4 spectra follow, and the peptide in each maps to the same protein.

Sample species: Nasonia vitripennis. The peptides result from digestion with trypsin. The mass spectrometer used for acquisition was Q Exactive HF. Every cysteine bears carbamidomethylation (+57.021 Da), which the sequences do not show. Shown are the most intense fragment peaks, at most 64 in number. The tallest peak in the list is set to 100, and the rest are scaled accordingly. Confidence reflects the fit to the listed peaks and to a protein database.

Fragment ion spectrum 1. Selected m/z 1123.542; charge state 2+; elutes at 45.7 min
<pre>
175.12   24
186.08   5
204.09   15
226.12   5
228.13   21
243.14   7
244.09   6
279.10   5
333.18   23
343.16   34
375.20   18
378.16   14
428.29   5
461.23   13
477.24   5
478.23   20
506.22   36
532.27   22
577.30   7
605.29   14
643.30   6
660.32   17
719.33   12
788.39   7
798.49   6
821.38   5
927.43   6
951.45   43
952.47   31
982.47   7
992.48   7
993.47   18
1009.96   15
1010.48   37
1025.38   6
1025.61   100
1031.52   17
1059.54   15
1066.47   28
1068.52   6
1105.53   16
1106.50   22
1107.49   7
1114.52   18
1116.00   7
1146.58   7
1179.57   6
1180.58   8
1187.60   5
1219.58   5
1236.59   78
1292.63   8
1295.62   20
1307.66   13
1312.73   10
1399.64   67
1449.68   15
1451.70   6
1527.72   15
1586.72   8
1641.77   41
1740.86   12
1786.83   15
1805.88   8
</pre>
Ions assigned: 1236.59 -> y11; 1399.64 -> y12; 951.45 -> y8; 1641.77 -> y14; 1010.48 -> b8; 506.22 -> b4; 343.16 -> b3; 952.47 -> y16++; 1066.47 -> y9; 333.18 -> y3; 532.27 -> y5; 228.13 -> b2; 478.23 -> a4; 1295.62 -> b11; 1114.52 -> p-H2O++; 993.47 -> b8-NH3; 660.32 -> y6; 1527.72 -> y13; 1009.96 -> y17++; 378.16 -> int DYV; 605.29 -> b5; 461.23 -> y4; 1740.86 -> y15; 719.33 -> b6; 1586.72 -> b13; 1180.58 -> b10; 788.39 -> y7; 577.30 -> a5; 992.48 -> b8-H2O; 243.14 -> int NK; 244.09 -> int QD; 1179.57 -> y10; 643.30 -> y6-NH3; 1219.58 -> y11-NH3; 279.10 -> int DY; 821.38 -> y14++
ID: VQDYVNKYGLDYQQAQGEK (firm, 99%)

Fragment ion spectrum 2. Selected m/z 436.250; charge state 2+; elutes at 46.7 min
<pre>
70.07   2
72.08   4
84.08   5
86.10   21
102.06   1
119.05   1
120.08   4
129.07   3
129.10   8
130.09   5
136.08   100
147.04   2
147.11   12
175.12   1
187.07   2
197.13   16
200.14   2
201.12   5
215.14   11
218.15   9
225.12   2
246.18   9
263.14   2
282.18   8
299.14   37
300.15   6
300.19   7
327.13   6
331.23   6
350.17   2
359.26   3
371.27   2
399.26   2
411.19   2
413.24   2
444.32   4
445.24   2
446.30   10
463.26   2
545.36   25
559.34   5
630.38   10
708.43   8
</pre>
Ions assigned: 136.08 -> Y immonium; 299.14 -> a2; 545.36 -> y5; 86.10 -> L/I immonium; 147.11 -> y1; 215.14 -> y4-NH3++; 446.30 -> y4; 246.18 -> y2; 708.43 -> y6; 129.10 -> y1-H2O; 282.18 -> int VSL-H2O; 300.19 -> int VSL; 327.13 -> b2; 130.09 -> y1-NH3; 201.12 -> int SL; 84.08 -> K-NH3 immonium; 72.08 -> V immonium; 359.26 -> y3; 463.26 -> int YVSL; 399.26 -> int VSLV; 263.14 -> int YV; 350.17 -> int YVS
ID: YYVSLVK (firm, 99%)

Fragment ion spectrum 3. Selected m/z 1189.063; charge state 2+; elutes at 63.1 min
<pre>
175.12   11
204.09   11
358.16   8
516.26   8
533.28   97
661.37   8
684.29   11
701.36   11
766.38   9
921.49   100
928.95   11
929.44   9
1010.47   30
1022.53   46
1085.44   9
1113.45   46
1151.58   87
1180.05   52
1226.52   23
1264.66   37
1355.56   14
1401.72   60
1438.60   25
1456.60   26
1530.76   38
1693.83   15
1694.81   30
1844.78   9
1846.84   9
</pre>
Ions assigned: 921.49 -> y7; 533.28 -> y4; 1151.58 -> y9; 1401.72 -> y11; 1180.05 -> p-H2O++; 1113.45 -> b8; 1022.53 -> y8; 1530.76 -> y12; 1264.66 -> y10; 1010.47 -> y15++; 1456.60 -> b11; 1438.60 -> b11-H2O; 1226.52 -> b9; 1693.83 -> y13; 1355.56 -> b10; 684.29 -> b5; 701.36 -> y11++; 175.12 -> y1; 928.95 -> y14++; 358.16 -> b3; 661.37 -> y5; 516.26 -> y4-NH3
ID: ELDYYYEHIETPYKPNFR (firm, 99%)

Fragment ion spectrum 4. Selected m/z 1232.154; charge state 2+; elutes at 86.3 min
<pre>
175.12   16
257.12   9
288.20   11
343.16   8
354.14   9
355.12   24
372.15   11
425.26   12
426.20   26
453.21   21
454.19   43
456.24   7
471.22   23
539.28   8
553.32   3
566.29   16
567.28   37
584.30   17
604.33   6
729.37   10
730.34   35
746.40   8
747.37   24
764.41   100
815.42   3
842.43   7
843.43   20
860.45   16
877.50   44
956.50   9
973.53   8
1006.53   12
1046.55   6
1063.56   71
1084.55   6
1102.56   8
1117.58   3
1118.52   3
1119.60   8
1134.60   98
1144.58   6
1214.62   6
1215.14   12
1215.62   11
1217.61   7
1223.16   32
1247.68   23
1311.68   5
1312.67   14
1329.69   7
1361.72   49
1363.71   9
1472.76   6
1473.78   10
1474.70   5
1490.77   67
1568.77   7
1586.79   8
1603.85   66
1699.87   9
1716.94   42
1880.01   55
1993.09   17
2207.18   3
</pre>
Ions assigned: 764.41 -> y6; 1134.60 -> y10; 1063.56 -> y9; 1490.77 -> y13; 1603.85 -> y14; 1880.01 -> y16; 1361.72 -> y12; 877.50 -> y7; 454.19 -> b4-NH3; 1716.94 -> y15; 567.28 -> b5-NH3; 730.34 -> b6-NH3; 1223.16 -> p-H2O++; 747.37 -> b6; 355.12 -> b3-NH3; 1247.68 -> y11; 471.22 -> b4; 453.21 -> b4-H2O; 843.43 -> b7-NH3; 584.30 -> b5; 1993.09 -> y17; 175.12 -> y1; 566.29 -> b5-H2O; 860.45 -> b7; 1312.67 -> b11-NH3; 1006.53 -> y8; 425.26 -> y3; 288.20 -> y2; 372.15 -> b3; 257.12 -> b2; 354.14 -> b3-H2O; 956.50 -> b8-NH3; 1699.87 -> b15; 973.53 -> b8; 1102.56 -> b9; 343.16 -> int QDV; 1586.79 -> b14; 1568.77 -> b14-H2O; 842.43 -> b7-H2O; 1329.69 -> b11; 456.24 -> int QDVI; 1046.55 -> y9-NH3; 1472.76 -> y13-H2O; 1084.55 -> b9-H2O; 1311.68 -> b11-H2O; 2207.18 -> y19; 1117.58 -> y10-NH3; 553.32 -> y4
ID: QQDVIYLLENIAGELPNQHLR (firm, 99%)

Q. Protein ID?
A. Uncharacterized protein (A0A7M7G0T6).

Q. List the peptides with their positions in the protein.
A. QQDVIYLLENIAGELPNQHLR (39-59), YYVSLVK (82-88), VQDYVNKYGLDYQQAQGEK (181-199), ELDYYYEHIETPYKPNFR (291-308).

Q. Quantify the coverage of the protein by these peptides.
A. 65 of 877 residues, which is 7%.